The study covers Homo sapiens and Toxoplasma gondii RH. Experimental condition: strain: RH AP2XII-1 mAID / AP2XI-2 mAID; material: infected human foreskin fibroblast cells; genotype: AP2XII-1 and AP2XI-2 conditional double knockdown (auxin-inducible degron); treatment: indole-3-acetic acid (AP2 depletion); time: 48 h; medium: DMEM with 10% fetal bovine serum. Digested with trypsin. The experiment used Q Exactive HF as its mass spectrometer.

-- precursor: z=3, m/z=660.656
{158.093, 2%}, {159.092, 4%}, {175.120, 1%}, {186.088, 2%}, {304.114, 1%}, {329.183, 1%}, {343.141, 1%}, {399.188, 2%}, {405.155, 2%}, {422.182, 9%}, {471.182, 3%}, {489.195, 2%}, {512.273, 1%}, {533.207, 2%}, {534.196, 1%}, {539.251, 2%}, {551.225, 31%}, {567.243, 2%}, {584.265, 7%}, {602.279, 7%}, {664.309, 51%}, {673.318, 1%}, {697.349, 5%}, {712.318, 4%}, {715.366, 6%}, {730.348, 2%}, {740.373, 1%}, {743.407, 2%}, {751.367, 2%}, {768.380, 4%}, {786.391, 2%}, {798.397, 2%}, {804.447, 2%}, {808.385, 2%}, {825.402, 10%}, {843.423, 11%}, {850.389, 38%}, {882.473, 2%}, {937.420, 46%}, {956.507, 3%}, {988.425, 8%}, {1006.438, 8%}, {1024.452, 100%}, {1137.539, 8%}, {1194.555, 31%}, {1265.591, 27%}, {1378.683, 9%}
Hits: {"NASDTILAGISSWIEC[Carbamidomethyl]SR": "high"}
Mods: carbamidomethylation on C16
Elemental formula: C83H134N24O30S
Intensity explained: 89%
Cleavages seen: 13 of 17
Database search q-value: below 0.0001
Measured neutral mass: 1978.946 Da
Residues the ladder does not order: N1-A2, S3-T5, C16-S17
Explained peaks: y1 175.120 | y3 422.182 | y4 551.225 | y5 664.309 | y6 850.389 | y7 937.420 | y8 1024.452 | y9 1137.539 | y10 1194.555 | y11 1265.591 | y12 1378.683 | b2 186.088 | b5 489.195 | b6 602.279 | b7 715.366 | b9 843.423 | b10 956.507 | y3-NH3 405.155 | y4-NH3 534.196 | y8-H2O 1006.438 | b5-H2O 471.182 | b6-H2O 584.265 | b7-H2O 697.349 | a2 158.093 | SDT internal 304.114 | AGIS internal 329.183 | immonium W 159.092